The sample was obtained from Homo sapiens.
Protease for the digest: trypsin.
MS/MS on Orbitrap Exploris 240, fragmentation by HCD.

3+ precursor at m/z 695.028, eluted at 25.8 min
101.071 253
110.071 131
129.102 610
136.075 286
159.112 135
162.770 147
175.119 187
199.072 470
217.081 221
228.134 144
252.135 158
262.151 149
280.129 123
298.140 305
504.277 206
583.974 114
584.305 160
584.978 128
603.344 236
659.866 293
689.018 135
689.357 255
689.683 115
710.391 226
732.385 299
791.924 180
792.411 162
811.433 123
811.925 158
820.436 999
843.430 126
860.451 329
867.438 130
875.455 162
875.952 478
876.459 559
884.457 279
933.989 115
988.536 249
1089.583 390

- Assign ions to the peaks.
  175.119 y_1 +R; 262.151 y_2 +S; 504.277 y_4 +EI; 603.344 y_5 +V; 732.385 y_6 +E; 860.451 y_7 +Q; 988.536 y_8 +K; 1089.583 y_9 +T; 659.866 y_11²⁺ +TK; 710.391 y_12²⁺ +T; 791.924 y_13²⁺ +Y; 820.436 y_14²⁺ +G; 884.457 y_15²⁺ +Q; 933.989 y_16²⁺ +V; 217.081 b_2 +ES; 843.430 y_7-NH3; 811.433 y_14-H2O²⁺; 811.925 y_14-NH3²⁺; 875.455 y_15-H2O²⁺; 875.952 y_15-NH3²⁺; 199.072 b_2-H2O; 298.140 b_3-H2O; 689.018 parent-H2O³⁺; 689.357 parent-NH3³⁺; 228.134 internal VQ; 101.071 Imm-Q; 136.075 Imm-Y; 876.459 y_15-NH3²⁺ iso1

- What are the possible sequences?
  {"ESVQGYTTKTKQEVEISR": "99%"}

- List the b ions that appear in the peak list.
  b2.

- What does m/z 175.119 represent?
  Ion y_1 is the peak at m/z 175.119: the last residue (R), charge 1+.

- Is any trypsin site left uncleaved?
  Missed after K9 and K11; count 2.